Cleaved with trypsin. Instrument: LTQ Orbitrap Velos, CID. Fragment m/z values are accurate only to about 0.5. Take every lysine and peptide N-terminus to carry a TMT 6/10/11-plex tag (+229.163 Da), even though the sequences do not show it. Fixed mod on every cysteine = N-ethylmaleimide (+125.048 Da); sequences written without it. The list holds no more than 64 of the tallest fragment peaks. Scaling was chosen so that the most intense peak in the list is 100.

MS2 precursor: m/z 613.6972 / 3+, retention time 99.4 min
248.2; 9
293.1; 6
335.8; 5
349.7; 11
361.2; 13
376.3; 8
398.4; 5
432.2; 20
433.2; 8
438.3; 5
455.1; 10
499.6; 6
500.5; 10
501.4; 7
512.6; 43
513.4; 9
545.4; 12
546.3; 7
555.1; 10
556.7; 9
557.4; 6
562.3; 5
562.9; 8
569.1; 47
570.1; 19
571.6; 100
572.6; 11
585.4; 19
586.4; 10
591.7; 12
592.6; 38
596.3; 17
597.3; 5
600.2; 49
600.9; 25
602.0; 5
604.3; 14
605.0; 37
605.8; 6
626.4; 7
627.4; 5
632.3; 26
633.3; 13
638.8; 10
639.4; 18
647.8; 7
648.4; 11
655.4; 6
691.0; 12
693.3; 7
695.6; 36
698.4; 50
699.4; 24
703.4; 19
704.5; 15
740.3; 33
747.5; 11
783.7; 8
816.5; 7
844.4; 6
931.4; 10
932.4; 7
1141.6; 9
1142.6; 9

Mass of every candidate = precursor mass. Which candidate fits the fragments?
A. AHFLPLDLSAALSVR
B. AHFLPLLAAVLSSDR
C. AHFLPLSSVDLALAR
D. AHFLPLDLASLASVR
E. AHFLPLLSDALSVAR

D, which is AHFLPLDLASLASVR. Matching b and y ions: 20 for A, 13 for B, 14 for C, 24 for D and 17 for E.

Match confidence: 99%
Peak identities:
y_3: 361.2
y_4: 432.2
y_5: 545.4
y_6: 632.3
y_7: 703.4
y_8: 816.5
y_9: 931.4
y_11: 1141.6
y_11^2: 571.6
b_2: 438.3
b_3: 585.4
b_3^2: 293.1
b_4: 698.4
b_4^2: 349.7
b_5^2: 398.4
b_7^2: 512.6
b_8^2: 569.1
b_9^2: 604.3
b_10^2: 647.8
b_12^2: 740.3
b_13^2: 783.7
b_10-18^2: 638.8
b_11-18^2: 695.6
a_3: 557.4
b_3 isotope: 586.4
y_6 isotope: 633.3
b_4 isotope: 699.4
y_9 isotope: 932.4